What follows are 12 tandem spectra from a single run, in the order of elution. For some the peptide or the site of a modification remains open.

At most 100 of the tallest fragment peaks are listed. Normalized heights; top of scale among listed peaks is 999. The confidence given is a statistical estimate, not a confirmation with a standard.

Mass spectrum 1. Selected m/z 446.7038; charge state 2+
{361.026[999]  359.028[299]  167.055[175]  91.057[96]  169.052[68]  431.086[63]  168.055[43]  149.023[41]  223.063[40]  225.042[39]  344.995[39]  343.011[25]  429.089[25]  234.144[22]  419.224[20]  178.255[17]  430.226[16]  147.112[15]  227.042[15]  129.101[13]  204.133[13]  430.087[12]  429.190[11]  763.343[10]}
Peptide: EGTDASQGK, 90%
Precursor error: -0.4 ppm; Cleavages seen: 4 of 8; Measured neutral mass: 891.393 Da
Peak identities:
m/z 147.112: y1
m/z 204.133: y2
m/z 419.224: y4
m/z 763.343: y8
m/z 129.101: y1-H2O

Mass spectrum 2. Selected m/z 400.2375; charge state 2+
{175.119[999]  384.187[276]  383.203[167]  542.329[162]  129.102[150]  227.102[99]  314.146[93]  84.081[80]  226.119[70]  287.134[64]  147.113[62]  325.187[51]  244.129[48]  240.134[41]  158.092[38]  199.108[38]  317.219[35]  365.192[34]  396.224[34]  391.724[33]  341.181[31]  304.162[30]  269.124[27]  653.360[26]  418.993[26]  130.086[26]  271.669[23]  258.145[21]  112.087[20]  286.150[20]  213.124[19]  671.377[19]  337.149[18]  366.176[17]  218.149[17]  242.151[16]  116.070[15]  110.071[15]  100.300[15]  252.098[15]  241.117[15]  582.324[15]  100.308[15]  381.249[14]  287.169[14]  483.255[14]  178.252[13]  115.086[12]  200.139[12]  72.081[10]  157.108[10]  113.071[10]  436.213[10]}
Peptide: KEPQVAK, 99%
Precursor error: +0.6 ppm; Cleavages seen: 5 of 6; Measured neutral mass: 798.460 Da
Peak identities:
m/z 147.113: y1
m/z 218.149: y2
m/z 317.219: y3
m/z 542.329: y5
m/z 271.669: y5++
m/z 671.377: y6
m/z 258.145: b2
m/z 483.255: b4
m/z 582.324: b5
m/z 653.360: b6
m/z 129.102: y1-H2O
m/z 130.086: y1-NH3
m/z 200.139: y2-H2O
m/z 240.134: b2-H2O
m/z 241.117: b2-NH3
m/z 391.724: precursor-NH3++
m/z 72.081: Imm-V
m/z 84.081: Imm-K-NH3

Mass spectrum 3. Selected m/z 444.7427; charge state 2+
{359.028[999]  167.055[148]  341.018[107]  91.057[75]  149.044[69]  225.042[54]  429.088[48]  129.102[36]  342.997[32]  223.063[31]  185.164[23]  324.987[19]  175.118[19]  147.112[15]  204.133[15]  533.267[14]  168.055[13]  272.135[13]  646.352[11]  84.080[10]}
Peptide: VLQSAQDK, 60%
Measured neutral mass: 887.471 Da
Peak identities:
m/z 147.112: y1
m/z 129.102: y1-H2O
m/z 185.164: a2
m/z 84.080: Imm-K-NH3

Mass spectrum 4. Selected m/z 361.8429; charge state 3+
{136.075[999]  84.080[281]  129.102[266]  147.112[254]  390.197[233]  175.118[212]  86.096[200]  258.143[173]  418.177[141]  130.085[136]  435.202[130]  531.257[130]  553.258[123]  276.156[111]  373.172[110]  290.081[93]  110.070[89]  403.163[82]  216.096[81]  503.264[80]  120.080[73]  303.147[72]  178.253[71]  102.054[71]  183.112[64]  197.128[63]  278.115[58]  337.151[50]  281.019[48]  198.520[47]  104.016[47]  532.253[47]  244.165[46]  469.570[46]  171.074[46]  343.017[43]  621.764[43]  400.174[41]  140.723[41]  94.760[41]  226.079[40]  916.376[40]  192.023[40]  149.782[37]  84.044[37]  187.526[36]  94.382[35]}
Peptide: KC[+71.0371]DIYNEK, 90%
Measured neutral mass: 1082.507 Da
Peak identities:
m/z 147.112: y1
m/z 276.156: y2
m/z 390.197: y3
m/z 553.258: y4
m/z 303.147: b2
m/z 418.177: b3
m/z 531.257: b4
m/z 129.102: y1-H2O
m/z 130.085: y1-NH3
m/z 258.143: y2-H2O
m/z 373.172: y3-NH3
m/z 503.264: a4
m/z 290.081: internal C[+71.0371]D
m/z 403.163: internal C[+71.0371]DI
m/z 84.044: Imm-E-H2O
m/z 84.080: Imm-K-NH3
m/z 86.096: Imm-L/I
m/z 102.054: Imm-E
m/z 136.075: Imm-Y

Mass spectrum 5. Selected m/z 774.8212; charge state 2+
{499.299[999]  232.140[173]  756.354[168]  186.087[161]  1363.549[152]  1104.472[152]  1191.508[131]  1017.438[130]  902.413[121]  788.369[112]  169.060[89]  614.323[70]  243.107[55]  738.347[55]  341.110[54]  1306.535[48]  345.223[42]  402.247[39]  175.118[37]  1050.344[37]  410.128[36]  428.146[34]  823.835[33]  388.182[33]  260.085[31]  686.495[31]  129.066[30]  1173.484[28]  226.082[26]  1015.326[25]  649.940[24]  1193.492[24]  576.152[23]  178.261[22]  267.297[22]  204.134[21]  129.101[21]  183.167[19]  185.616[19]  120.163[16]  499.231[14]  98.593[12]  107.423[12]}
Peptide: GQGDSSDNC[+71.0371]DPGLGR, 90%
Measured neutral mass: 1547.628 Da
Peak identities:
m/z 175.118: y1
m/z 232.140: y2
m/z 345.223: y3
m/z 402.247: y4
m/z 499.299: y5
m/z 614.323: y6
m/z 788.369: y7
m/z 902.413: y8
m/z 1017.438: y9
m/z 1104.472: y10
m/z 1191.508: y11
m/z 1306.535: y12
m/z 1363.549: y13
m/z 186.087: b2
m/z 243.107: b3
m/z 1050.344: b10
m/z 1173.484: y11-H2O
m/z 169.060: b2-NH3
m/z 226.082: b3-NH3
m/z 341.110: b4-NH3
m/z 260.085: internal GDS

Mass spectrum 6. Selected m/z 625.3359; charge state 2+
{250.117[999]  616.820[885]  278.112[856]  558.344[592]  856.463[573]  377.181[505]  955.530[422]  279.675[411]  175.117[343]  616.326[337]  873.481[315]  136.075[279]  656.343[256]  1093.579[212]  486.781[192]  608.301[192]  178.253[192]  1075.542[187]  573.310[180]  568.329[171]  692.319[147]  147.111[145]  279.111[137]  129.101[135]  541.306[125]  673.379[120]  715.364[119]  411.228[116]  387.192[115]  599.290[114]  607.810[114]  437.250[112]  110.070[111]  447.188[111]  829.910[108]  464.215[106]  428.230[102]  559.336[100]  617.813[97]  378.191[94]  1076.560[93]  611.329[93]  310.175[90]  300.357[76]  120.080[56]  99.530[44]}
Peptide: NYVSIDINRR, 99%
Precursor error: -0.2 ppm; Cleavages seen: 6 of 9; Measured neutral mass: 1248.657 Da
Peak identities:
m/z 175.117: y1
m/z 558.344: y4
m/z 673.379: y5
m/z 873.481: y7
m/z 437.250: y7++
m/z 486.781: y8++
m/z 278.112: b2
m/z 377.181: b3
m/z 464.215: b4
m/z 692.319: b6
m/z 1075.542: b9
m/z 428.230: y3-NH3
m/z 656.343: y5-NH3
m/z 856.463: y7-NH3
m/z 955.530: y8-NH3
m/z 447.188: b4-NH3
m/z 250.117: a2
m/z 616.326: precursor-H2O++
m/z 616.820: precursor-NH3++
m/z 136.075: Imm-Y

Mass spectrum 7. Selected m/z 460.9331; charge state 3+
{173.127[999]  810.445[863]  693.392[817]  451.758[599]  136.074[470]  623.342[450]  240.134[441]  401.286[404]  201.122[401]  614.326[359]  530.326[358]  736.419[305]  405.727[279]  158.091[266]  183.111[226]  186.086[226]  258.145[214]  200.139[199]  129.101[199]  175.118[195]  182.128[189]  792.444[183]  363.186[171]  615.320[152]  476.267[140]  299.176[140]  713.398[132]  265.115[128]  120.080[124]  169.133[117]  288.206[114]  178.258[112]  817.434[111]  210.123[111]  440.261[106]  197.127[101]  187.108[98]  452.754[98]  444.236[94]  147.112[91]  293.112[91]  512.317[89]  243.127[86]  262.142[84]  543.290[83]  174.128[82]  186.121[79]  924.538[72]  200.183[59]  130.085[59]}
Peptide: SLASVLPVAASHTK, 90%
Precursor error: +0.1 ppm; Cleavages seen: 6 of 13; Measured neutral mass: 1379.777 Da
Peak identities:
m/z 147.112: y1
m/z 543.290: y5
m/z 614.326: y6
m/z 713.398: y7
m/z 810.445: y8
m/z 405.727: y8++
m/z 201.122: b2
m/z 129.101: y1-H2O
m/z 130.085: y1-NH3
m/z 792.444: y8-H2O
m/z 183.111: b2-H2O
m/z 173.127: a2
m/z 240.134: internal ASV-H2O
m/z 258.145: internal ASV
m/z 174.128: a2 isotope

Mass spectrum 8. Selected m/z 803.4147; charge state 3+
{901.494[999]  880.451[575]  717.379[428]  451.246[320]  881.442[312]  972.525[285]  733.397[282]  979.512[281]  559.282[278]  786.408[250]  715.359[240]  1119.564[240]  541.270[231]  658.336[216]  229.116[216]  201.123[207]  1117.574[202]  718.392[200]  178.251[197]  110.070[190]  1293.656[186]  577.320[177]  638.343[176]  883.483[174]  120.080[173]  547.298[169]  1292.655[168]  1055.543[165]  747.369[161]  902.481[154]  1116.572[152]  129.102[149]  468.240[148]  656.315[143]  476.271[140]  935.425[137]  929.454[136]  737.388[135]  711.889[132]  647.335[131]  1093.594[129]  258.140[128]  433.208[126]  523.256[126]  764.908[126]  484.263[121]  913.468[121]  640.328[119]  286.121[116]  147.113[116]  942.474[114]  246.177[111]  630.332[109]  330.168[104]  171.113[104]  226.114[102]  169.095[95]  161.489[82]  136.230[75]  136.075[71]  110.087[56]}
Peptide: GLETGKDSFPIFHVYPSSSLAR, 90%
Precursor error: +2.1 ppm; Cleavages seen: 7 of 21; Measured neutral mass: 2407.222 Da
Peak identities:
m/z 717.379: y7
m/z 880.451: y8
m/z 979.512: y9
m/z 1116.572: y10
m/z 737.388: y13++
m/z 1119.564: y20++
m/z 171.113: b2
m/z 1292.655: b12
m/z 715.359: b13++
m/z 764.908: b14++
m/z 1117.574: b21++
m/z 929.454: b17-H2O++
m/z 110.070: Imm-H
m/z 120.080: Imm-F
m/z 136.075: Imm-Y
m/z 1293.656: b12 isotope

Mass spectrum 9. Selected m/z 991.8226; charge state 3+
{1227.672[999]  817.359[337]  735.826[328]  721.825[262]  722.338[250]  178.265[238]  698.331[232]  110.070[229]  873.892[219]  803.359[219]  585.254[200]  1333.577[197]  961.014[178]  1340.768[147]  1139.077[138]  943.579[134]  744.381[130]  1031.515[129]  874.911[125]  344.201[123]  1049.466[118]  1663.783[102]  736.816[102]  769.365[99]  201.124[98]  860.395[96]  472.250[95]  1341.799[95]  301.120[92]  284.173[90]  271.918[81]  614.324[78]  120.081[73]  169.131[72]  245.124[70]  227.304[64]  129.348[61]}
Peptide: GQDFHIAGESYAGHYIPVFASEILSHK, 90%
Precursor error: +0.1 ppm; Cleavages seen: 8 of 26; Measured neutral mass: 2972.446 Da
Peak identities:
m/z 284.173: y2
m/z 1227.672: y11
m/z 1340.768: y12
m/z 301.120: b3
m/z 698.331: b6
m/z 769.365: b7
m/z 1333.577: b13
m/z 735.826: b14++
m/z 817.359: b15++
m/z 873.892: b16++
m/z 201.124: internal LS
m/z 110.070: Imm-H
m/z 120.081: Imm-F

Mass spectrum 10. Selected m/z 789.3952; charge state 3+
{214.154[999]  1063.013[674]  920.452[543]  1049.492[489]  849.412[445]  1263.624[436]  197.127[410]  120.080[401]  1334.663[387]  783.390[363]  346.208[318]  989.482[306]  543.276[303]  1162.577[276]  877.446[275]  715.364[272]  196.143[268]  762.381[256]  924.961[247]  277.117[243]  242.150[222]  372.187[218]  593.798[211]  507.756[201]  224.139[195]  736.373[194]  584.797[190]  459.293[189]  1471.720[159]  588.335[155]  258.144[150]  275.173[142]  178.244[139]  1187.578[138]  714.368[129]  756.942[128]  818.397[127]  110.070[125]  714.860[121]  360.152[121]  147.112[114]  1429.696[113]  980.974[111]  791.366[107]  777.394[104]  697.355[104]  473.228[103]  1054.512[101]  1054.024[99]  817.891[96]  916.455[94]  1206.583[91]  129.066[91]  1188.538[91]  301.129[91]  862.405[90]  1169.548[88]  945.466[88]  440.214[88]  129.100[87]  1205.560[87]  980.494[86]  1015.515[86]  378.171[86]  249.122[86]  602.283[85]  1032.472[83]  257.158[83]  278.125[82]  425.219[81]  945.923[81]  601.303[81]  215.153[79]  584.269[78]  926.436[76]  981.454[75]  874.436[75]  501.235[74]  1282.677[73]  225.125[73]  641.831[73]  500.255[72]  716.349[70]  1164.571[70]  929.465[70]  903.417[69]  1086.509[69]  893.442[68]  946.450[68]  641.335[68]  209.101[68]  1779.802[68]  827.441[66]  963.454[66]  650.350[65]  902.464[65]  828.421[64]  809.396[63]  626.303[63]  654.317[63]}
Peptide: QIFETIYHATLEASC[+71.0371]ELAQK, 90%
Measured neutral mass: 2365.164 Da
Peak identities:
m/z 147.112: y1
m/z 275.173: y2
m/z 346.208: y3
m/z 459.293: y4
m/z 588.335: y5
m/z 762.381: y6
m/z 849.412: y7
m/z 920.452: y8
m/z 1049.492: y9
m/z 1162.577: y10
m/z 1263.624: y11
m/z 1334.663: y12
m/z 1471.720: y13
m/z 817.891: y14++
m/z 874.436: y15++
m/z 924.961: y16++
m/z 989.482: y17++
m/z 1063.013: y18++
m/z 242.150: b2
m/z 258.144: y2-NH3
m/z 903.417: y8-NH3
m/z 1032.472: y9-NH3
m/z 916.455: y16-NH3++
m/z 980.974: y17-NH3++
m/z 1054.512: y18-NH3++
m/z 224.139: b2-H2O
m/z 225.125: b2-NH3
m/z 500.255: b4-H2O
m/z 501.235: b4-NH3
m/z 601.303: b5-H2O
m/z 602.283: b5-NH3
m/z 715.364: b6-NH3
m/z 877.446: b7-H2O
m/z 507.756: b8-H2O++
m/z 543.276: b9-H2O++
m/z 1187.578: b10-NH3
m/z 593.798: b10-H2O++
m/z 1429.696: b12-NH3
m/z 714.860: b12-H2O++
m/z 214.154: a2
m/z 783.390: precursor-H2O+++
m/z 209.101: internal HA
m/z 249.122: internal FE-CO
m/z 277.117: internal FE
m/z 301.129: internal YH
m/z 110.070: Imm-H
m/z 120.080: Imm-F
m/z 818.397: y14++ isotope

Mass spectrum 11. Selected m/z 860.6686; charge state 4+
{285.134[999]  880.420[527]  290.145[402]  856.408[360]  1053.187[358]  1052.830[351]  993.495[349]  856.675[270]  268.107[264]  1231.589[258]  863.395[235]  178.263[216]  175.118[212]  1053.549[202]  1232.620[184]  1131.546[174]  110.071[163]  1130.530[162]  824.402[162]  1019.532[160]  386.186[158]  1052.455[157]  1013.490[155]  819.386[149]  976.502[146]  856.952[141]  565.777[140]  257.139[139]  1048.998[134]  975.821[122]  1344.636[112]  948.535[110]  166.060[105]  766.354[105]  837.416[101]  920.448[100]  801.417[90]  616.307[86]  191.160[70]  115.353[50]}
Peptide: FHTENADDQDRVPTVIGEAITHINTLFDDR, 90%
Precursor error: +0.4 ppm; Cleavages seen: 10 of 29; Measured neutral mass: 3438.645 Da
Peak identities:
m/z 175.118: y1
m/z 290.145: y2
m/z 880.420: y7
m/z 993.495: y8
m/z 565.777: y9++
m/z 1231.589: y10
m/z 616.307: y10++
m/z 975.821: y26+++
m/z 285.134: b2
m/z 386.186: b3
m/z 863.395: b15++
m/z 268.107: y4-NH3++
m/z 257.139: a2
m/z 856.408: precursor-NH3++++
m/z 110.071: Imm-H

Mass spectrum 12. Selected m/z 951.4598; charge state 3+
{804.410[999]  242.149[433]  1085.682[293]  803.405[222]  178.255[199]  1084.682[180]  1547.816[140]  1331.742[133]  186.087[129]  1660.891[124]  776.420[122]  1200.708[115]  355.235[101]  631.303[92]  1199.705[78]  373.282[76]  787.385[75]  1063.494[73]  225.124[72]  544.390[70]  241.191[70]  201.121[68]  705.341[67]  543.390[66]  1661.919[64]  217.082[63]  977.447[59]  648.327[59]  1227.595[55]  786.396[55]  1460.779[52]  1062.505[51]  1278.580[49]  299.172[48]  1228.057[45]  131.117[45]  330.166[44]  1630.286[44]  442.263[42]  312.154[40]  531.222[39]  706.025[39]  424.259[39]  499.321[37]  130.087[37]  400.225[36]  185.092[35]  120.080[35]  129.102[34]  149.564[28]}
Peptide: GQLTTVEGLLSEM(+15.99)IDDLSQDQEMRK, 55%; alternatively GQLTTVEGLLSEMIDDLSQDQEM(+15.99)RK, 35%
These differ only in where the modification sits.
Measured neutral mass: 2851.358 Da
Peak identities under the best match:
m/z 977.447: y16++
m/z 1062.505: y18++
m/z 186.087: b2
m/z 299.172: b3
m/z 400.225: b4
m/z 786.396: b8
m/z 129.102: y1-H2O
m/z 130.087: y1-NH3

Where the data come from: Recorded for this sample: organism: Saccharomyces cerevisiae. Protease used: trypsin. Peptide fragmentation: HCD.